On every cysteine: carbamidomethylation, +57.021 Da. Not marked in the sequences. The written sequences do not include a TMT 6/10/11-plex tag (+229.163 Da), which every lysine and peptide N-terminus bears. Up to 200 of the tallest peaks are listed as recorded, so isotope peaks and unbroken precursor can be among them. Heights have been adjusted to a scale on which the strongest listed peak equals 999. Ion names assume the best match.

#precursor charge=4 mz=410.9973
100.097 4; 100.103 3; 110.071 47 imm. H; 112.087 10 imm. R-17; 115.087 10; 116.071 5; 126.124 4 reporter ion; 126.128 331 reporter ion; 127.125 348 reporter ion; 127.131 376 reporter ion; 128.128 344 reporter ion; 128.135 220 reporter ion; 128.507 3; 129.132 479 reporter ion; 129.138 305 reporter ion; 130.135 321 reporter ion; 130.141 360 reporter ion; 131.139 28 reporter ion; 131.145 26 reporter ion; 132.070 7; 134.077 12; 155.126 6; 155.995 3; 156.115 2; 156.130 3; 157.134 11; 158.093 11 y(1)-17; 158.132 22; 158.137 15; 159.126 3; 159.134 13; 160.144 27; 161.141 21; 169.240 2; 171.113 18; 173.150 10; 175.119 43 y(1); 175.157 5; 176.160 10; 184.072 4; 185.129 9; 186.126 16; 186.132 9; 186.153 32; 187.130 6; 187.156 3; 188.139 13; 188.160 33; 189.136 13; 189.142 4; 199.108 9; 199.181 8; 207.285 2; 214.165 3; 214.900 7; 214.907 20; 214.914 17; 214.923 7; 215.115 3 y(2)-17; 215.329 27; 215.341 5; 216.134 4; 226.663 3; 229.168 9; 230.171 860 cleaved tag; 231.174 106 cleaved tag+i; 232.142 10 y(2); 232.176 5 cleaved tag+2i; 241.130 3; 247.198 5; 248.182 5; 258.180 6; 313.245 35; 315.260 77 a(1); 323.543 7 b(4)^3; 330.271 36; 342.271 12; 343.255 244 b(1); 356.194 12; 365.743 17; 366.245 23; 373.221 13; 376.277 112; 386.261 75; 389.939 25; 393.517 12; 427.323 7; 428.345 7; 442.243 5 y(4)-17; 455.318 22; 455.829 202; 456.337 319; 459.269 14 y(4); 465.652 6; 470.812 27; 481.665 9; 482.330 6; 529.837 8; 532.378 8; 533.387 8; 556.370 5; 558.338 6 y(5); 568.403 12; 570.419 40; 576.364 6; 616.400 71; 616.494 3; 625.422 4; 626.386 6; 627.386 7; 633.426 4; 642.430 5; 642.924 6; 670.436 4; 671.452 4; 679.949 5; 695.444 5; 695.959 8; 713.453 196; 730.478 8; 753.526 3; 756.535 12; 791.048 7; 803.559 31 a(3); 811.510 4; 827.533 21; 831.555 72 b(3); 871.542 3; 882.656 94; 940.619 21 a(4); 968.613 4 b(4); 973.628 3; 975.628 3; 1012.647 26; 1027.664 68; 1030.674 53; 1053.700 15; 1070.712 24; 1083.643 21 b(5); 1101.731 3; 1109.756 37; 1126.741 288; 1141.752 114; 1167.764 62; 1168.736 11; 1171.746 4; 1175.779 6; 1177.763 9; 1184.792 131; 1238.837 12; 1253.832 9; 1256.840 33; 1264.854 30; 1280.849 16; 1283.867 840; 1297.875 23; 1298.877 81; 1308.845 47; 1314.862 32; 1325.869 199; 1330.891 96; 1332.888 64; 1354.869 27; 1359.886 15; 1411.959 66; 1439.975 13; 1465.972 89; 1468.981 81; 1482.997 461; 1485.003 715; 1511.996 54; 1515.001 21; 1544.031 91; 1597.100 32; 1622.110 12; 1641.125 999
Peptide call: LMKHDVNLGR
Estimated confidence: 0.90
Modifications: only the fixed ones
Precursor error: +0.2 ppm
Bonds covered: 7 of 9
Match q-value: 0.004
From protein: Pre-mRNA-processing-splicing factor 8 (PRPF8, Q6P2Q9)
Protein positions: 1142-1151
Organism: Homo sapiens
Stretches of unproven order: M2-K3, N7-L8

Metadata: This sample is of Homo sapiens origin. Experimental condition: strain: iPSC line with NKX2-1 GFP and SFTPC tdTomato reporters; material: iPSC-derived alveolar epithelial type 2 cells; genotype: doxycycline-inducible KRAS G12D in AAVS1; extract: whole proteome; tmt mix: doxycycline vs vehicle. Digestion enzyme: trypsin. Measurements were performed with Q Exactive HF-X as the instrument. Multiply charged fragments may be listed at their singly charged m/z, since the data were charge-deconvoluted.